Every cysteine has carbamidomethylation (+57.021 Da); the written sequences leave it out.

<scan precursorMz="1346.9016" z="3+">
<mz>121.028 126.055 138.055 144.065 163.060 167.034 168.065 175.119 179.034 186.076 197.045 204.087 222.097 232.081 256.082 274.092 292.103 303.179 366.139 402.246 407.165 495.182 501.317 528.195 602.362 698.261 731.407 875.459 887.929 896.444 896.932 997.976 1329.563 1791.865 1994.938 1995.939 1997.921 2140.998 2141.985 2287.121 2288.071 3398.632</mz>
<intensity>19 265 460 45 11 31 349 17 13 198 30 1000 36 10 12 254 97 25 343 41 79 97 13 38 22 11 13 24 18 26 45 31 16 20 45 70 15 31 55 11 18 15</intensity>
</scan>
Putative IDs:
1) TVSCQVQNGSETVVQR, glycosylated (about 2247 Da of glycan, composition uncertain) (90%)
Observed mass: 4037.683 Da
Annotation: 204.087 ox HexNAc | 138.055 ox HexNAc fragment | 168.065 ox HexNAc-2H2O | 366.139 ox HexHexNAc | 274.092 ox NeuAc-H2O | 186.076 ox HexNAc-H2O | 292.103 ox NeuAc | 1995.939 Y1 M+1 | 2141.985 Y1+Fuc M+1 | 144.065 ox HexNAc fragment | 1994.938 Y1 | 402.246 y3 | 528.195 ox Hex2HexNAc | 2140.998 Y1+Fuc | 997.976 Y1++ | 896.444 Y0++ | 303.179 y2 | 875.459 y8 | 602.362 y5 | 1791.865 Y0 | 175.119 y1 | 731.407 y6 | 501.317 y4

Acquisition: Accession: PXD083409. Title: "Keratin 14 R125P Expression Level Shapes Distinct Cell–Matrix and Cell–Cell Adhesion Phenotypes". The sample comes from Homo sapiens. The study asks how the expression level of the dominant keratin 14 R125P mutation, which causes epidermolysis bullosa simplex, reshapes the adhesome and matrisome. Integrin adhesion complexes were isolated from isogenic human keratinocyte lines expressing defined ratios of wild-type and mutant K14 and quantified by label-free spectral-count proteomics. The sample: material: integrin adhesion complexes from keratinocytes; time: 72 h culture; extract: DTBP-crosslinked integrin adhesion complex isolation, in-gel trypsin digestion. Digest: trypsin. Data acquired on Q Exactive HF.